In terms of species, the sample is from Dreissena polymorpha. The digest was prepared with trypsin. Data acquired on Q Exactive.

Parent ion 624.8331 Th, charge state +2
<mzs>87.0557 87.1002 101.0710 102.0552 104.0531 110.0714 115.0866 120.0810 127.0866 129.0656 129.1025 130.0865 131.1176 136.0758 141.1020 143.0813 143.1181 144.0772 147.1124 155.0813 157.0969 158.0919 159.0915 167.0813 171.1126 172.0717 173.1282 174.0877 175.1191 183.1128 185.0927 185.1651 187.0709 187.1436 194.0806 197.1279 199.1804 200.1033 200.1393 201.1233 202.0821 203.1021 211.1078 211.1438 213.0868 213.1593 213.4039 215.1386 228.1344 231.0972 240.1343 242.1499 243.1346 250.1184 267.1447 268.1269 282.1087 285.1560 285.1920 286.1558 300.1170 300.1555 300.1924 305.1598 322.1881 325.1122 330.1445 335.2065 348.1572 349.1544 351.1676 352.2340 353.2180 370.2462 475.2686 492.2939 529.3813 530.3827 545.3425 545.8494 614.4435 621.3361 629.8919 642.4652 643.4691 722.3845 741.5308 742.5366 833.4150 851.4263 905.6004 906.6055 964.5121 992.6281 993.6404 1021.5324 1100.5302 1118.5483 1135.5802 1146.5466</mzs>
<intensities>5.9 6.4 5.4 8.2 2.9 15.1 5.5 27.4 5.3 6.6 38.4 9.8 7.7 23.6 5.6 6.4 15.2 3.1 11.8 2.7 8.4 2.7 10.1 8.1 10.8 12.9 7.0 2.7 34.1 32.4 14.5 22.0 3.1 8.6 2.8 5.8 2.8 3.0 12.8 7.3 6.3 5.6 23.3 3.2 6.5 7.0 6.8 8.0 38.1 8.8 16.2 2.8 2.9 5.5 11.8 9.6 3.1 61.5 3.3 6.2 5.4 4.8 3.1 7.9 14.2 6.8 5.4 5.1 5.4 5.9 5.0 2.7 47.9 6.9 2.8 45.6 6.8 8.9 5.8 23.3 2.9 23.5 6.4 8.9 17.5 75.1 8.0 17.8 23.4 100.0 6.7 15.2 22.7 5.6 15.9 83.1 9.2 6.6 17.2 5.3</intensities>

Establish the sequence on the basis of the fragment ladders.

From precursor m/z 624.8331 and charge 2+, the neutral mass comes to 1247.652 Da.

y ions in order from the C-terminus, measured from water plus a proton (19.018):
y1 175.1191: +156.1013 = R
y2 322.1881: +147.0690 = F
y4 492.2939: +170.1058 = a gap, perhaps A + V, or G + L/I
y5 621.3361: +129.0422 = E
y6 722.3845: +101.0484 = T
y7 851.4263: +129.0418 = E
y8 964.5121: +113.0858 = L/I
y9 1021.5324: +57.0203 = G
y10 1135.5802: +114.0478 = N
Spacing between the final y ion and MH+: 113.08 = L/I

From a start of one proton (1.007), the b ions read from the N-terminal end:
b2 228.1344: +227.1271 = a gap, perhaps A + R, or L/I + N, or Q + V
b3 285.1560: +57.0216 = G

That gives LNGLETE{170.1058}FR; these steps do not settle the rest. Each L may be isoleucine.

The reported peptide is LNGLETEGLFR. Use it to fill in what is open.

Gap 170.1058 -> GL (170.106)
Total: 1247.651 Da calculated, 1247.652 Da from the precursor.

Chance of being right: 0.99
What each peak is:
175.1191  y1
322.1881  y2
492.2939  y4
621.3361  y5
722.3845  y6
851.4263  y7
964.5121  y8
1021.5324  y9
1135.5802  y10
228.1344  b2
285.1560  b3
158.0919  y1-NH3
305.1598  y2-NH3
475.2686  y4-NH3
833.4150  y7-H2O
1118.5483  y10-NH3
211.1078  b2-NH3
267.1447  b3-H2O
268.1269  b3-NH3
200.1393  a2
143.1181  int. GL-CO
144.0772  int. NG-CO
171.1126  int. GL
172.0717  int. NG
187.0709  int. EG
203.1021  int. ET-CO
213.0868  int. ET-H2O
215.1386  int. LE-CO
231.0972  int. ET
243.1346  int. LE
300.1555  int. GLE
87.0557  N immonium
102.0552  E immonium
120.0810  F immonium